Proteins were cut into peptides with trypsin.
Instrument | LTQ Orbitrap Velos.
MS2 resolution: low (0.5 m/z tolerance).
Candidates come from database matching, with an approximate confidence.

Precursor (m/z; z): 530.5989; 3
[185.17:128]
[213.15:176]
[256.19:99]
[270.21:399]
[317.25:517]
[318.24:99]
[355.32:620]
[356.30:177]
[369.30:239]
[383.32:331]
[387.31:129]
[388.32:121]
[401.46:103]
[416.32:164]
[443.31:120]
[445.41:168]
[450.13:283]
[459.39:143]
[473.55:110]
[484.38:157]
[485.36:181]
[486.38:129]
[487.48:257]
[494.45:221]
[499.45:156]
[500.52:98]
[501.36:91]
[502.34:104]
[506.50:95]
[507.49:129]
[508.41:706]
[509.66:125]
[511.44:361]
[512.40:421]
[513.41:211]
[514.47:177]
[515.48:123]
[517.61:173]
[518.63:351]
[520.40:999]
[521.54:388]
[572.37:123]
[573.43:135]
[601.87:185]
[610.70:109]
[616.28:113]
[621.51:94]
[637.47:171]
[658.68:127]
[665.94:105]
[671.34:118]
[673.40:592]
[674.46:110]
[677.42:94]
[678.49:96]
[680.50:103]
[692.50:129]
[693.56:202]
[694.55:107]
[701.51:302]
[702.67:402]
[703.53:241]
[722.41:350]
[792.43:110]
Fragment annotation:
ion	m/z
y7	673.40
y3	317.25
b14 2+	722.41
b6	701.51
y5	487.48
b11 2+	601.87
b12 2+	637.47
y9 2+	445.41
b8 2+	459.39
b5	572.37
b4	443.31
y6	616.28
y7 13C	674.46
b13 2+	665.94
y13 2+	680.50
Peptide: TEVIEESEGEVAGIK
Probability: 99%
Molecular formula: C67H112N16O28 | Monoisotopic mass: 1588.7832 Da | Precursor mass error: -5.2 ppm | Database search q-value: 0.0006 | Neutral mass: 1588.775 Da